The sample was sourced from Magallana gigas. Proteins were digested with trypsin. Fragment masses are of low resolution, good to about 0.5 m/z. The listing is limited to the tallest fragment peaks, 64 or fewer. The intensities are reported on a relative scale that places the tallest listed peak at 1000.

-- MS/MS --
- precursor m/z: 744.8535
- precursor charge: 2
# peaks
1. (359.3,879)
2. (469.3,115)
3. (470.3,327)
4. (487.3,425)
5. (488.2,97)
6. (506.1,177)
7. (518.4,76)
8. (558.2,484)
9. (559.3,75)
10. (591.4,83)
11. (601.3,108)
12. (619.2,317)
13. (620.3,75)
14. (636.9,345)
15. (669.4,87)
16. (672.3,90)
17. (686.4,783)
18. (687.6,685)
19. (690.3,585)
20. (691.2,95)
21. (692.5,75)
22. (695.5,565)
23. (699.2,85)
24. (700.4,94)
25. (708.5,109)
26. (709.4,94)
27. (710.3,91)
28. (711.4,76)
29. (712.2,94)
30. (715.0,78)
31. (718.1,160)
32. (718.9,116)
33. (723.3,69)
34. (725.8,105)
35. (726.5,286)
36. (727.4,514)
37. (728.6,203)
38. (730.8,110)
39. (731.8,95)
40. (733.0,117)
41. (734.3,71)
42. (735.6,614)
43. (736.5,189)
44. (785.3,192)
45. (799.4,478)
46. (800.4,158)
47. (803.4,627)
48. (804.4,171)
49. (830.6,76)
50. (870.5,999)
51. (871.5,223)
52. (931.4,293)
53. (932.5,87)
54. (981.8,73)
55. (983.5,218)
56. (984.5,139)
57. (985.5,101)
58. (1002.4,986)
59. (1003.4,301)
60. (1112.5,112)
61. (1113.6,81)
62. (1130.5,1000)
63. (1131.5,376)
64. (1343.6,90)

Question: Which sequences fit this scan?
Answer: DTC[Carbamidomethyl]EIAIQAQPDK, probability 0.99

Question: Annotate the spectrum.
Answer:
mz,ion
359.3,y3
469.3,y4-H2O
470.3,y4-NH3
487.3,y4
506.1,b4
558.2,y5
559.3,y5 iso1
601.3,b5-H2O
619.2,b5
620.3,b5 iso1
636.9,y11++
672.3,b6-H2O
686.4,y6
690.3,b6
691.2,b6 iso1
735.6,precursor-H2O++
785.3,b7-H2O
799.4,y7
800.4,y7 iso1
803.4,b7
804.4,b7 iso1
870.5,y8
871.5,y8 iso1
931.4,b8
932.5,b8 iso1
983.5,y9
984.5,y9 iso1
1002.4,b9
1003.4,b9 iso1
1112.5,y10 or b10-H2O
1130.5,b10
1131.5,b10 iso1